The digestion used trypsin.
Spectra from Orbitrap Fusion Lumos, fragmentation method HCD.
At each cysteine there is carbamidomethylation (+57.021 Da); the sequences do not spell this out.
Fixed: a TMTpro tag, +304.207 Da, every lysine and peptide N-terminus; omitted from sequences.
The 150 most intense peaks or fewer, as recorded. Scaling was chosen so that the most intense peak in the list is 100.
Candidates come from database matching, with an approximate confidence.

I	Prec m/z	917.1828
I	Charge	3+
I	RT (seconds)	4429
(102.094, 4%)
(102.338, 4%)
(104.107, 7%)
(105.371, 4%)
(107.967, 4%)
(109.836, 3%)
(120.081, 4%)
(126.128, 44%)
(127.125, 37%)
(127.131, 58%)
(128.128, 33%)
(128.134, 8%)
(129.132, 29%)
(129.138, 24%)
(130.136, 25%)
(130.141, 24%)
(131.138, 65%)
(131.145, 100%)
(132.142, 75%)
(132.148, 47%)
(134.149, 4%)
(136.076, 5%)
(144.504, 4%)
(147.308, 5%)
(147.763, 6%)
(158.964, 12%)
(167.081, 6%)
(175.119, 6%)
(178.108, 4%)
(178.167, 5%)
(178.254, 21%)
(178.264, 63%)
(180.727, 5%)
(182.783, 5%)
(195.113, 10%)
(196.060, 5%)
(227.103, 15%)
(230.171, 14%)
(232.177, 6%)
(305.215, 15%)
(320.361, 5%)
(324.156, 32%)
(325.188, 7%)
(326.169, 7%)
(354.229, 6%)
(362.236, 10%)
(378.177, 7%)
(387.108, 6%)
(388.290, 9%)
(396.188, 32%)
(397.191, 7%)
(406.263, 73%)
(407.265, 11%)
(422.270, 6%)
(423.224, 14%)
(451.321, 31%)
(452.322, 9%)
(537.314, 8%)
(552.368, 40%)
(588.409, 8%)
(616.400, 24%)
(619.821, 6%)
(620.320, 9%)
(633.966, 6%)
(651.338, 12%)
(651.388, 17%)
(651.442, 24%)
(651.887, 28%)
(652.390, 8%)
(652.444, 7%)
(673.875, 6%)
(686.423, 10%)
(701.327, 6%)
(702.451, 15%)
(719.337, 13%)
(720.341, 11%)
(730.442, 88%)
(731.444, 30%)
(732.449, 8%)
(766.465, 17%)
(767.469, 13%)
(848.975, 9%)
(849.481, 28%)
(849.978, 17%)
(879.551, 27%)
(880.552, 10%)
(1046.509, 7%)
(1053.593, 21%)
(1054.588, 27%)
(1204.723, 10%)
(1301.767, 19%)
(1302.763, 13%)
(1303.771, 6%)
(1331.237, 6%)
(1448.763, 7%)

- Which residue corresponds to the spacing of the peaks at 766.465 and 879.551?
  Here the gap is 113.086, a match for leucine or isoleucine (L/I) with its residue mass of 113.084.

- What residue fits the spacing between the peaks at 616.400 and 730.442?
  The two peaks differ by 114.042; this matches asparagine (N), residue mass 114.043.

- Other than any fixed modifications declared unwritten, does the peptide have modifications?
  No reportable modification.

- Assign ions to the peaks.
  451.321 y1 +K
552.368 y2 +T
651.442 y3 +V
766.465 y4 +D
879.551 y5 +L
1204.723 y8 +PEV
1301.767 y9 +P
651.388 y9++
848.975 y13++
406.263 b1 +T
616.400 b3 +PL
730.442 b4 +N
1053.593 b7 +PPE
1448.763 b11
588.409 a3
702.451 a4
195.113 internal-PP
227.103 internal-PE
324.156 internal-PPE
325.188 internal-PLN
326.169 internal-PEV
396.188 internal-PPSN
423.224 internal-PPEV
651.338 internal-PPEVLD
305.215 cleaved tag
126.128 reporter ion
127.125 reporter ion
127.131 reporter ion
128.128 reporter ion
128.134 reporter ion
129.132 reporter ion
129.138 reporter ion
130.136 reporter ion
130.141 reporter ion
131.138 reporter ion
131.145 reporter ion
132.142 reporter ion
132.148 reporter ion
134.149 reporter ion
397.191 internal-PPSN isotope
407.265 b1 isotope
452.322 y1 isotope
652.444 y3 isotope
731.444 b4 isotope
732.449 b4 2nd isotope
767.469 y4 isotope
880.552 y5 isotope
1054.588 b7 isotope
1302.763 y9 isotope
1303.771 y9 2nd isotope

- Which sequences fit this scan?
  {"TPLNPPEPPSNPPEVLDVTK": "near certain, 99%"}

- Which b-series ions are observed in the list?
  b1, b3, b4, b7 and b11.

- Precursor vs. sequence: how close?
  Taking 917.1804 as the calculated m/z, the error equals +2.6 ppm.